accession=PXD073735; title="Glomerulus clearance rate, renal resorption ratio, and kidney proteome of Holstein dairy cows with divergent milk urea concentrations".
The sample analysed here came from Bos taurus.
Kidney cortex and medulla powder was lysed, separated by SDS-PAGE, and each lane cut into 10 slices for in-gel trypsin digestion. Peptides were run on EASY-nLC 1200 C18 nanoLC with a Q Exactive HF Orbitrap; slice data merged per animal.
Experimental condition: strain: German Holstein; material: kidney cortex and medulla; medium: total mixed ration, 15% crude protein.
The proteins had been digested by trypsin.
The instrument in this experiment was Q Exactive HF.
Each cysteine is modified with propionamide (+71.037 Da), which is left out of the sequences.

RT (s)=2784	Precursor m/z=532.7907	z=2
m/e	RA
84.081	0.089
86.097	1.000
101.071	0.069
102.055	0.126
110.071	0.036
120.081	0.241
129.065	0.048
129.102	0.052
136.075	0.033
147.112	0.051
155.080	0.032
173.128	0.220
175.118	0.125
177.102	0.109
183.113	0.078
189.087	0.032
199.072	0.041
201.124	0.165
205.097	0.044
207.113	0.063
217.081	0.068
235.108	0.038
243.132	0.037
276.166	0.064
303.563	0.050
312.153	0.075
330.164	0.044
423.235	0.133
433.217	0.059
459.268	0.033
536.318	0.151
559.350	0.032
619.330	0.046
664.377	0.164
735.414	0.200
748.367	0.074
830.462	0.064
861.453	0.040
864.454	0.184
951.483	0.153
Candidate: LSQ[Deamidated]AQLFTR
Conf.: very high, 99%
Modifications: deamidation on Q3
Explained intensity: 73%
Source protein: Acyl-coenzyme A thioesterase THEM4 (THEM4, A1A4L1)
Residues: 105-113
Taxon: Bos taurus
Identified fragments: Imm-L/I (86.097), Imm-F (120.081), a2 (173.128), y6 (735.414), y7 (864.454), b2 (201.124), y5 (664.377), y8 (951.483), y4 (536.318), y3 (423.235), y1 (175.118), b2-H2O (183.113), b3-H2O (312.153), Imm-Q (101.071), int SQ[Deamidated] (217.081), y2 (276.166), b3 (330.164), int SQ[Deamidated]-H2O (199.072), int SQ[Deamidated]-CO (189.087)